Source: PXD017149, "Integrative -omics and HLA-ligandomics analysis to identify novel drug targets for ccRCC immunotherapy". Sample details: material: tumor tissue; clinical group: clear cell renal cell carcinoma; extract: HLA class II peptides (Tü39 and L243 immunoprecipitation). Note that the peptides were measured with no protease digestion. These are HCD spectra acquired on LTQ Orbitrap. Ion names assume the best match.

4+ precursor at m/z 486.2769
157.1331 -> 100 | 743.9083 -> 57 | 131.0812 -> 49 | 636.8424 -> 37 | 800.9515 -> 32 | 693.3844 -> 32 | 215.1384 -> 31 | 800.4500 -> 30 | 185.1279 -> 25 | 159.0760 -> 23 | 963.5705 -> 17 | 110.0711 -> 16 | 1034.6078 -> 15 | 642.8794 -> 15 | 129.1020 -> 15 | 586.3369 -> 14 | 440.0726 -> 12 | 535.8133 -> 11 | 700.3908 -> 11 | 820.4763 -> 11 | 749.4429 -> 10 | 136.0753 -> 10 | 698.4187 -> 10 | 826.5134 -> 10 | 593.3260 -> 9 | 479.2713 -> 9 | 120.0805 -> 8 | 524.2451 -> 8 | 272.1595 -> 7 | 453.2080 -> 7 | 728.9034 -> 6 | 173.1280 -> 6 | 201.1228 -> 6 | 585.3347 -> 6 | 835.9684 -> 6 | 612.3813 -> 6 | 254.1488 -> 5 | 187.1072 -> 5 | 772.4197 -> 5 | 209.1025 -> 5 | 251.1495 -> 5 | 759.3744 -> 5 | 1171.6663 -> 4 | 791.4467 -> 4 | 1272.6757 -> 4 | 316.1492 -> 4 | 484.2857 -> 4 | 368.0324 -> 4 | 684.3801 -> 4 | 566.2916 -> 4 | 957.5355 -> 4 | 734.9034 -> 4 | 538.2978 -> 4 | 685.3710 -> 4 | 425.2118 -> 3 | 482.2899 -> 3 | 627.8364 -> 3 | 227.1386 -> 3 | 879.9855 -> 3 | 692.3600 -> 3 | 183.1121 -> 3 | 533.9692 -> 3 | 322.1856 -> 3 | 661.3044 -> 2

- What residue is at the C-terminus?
  Valine, symbol V.

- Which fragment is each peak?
  215.1384 y2 | 585.3347 y5 | 698.4187 y6 | 826.5134 y7 | 963.5705 y8 | 482.2899 y8^2 | 1034.6078 y9 | 1171.6663 y10 | 586.3369 y10^2 | 642.8794 y11^2 | 700.3908 y12^2 | 743.9083 y13^2 | 800.4500 y14^2 | 533.9692 y14^3 | 835.9684 y15^2 | 185.1279 b2 | 272.1595 b3 | 734.9034 y13-H2O^2 | 791.4467 y14-H2O^2 | 254.1488 b3-H2O | 157.1331 a2 | 131.0812 SA-CO internal | 159.0760 SA internal | 173.1280 LS-CO internal | 183.1121 LS-H2O internal | 201.1228 LS internal | 209.1025 HA internal | 251.1495 LH internal | 316.1492 LSD internal | 322.1856 LHA internal | 453.2080 SDLH internal | 484.2857 LRVD internal | 110.0711 imm. H | 800.9515 y14^2 isotope

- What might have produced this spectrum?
  ALSALSDLHAHKLRVDPV [0.99]

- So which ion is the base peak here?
  mz=157.1331; ion=a2; description=the first 2 residues (AL), charge 1+, minus CO

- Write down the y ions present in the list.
  y2, y5, y6, y7, y8, y9, y10, y11, y12, y13, y14 and y15.

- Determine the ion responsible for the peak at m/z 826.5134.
  m/z 826.5134 is assigned as y7, that is, the last 7 residues (KLRVDPV), charge 1+.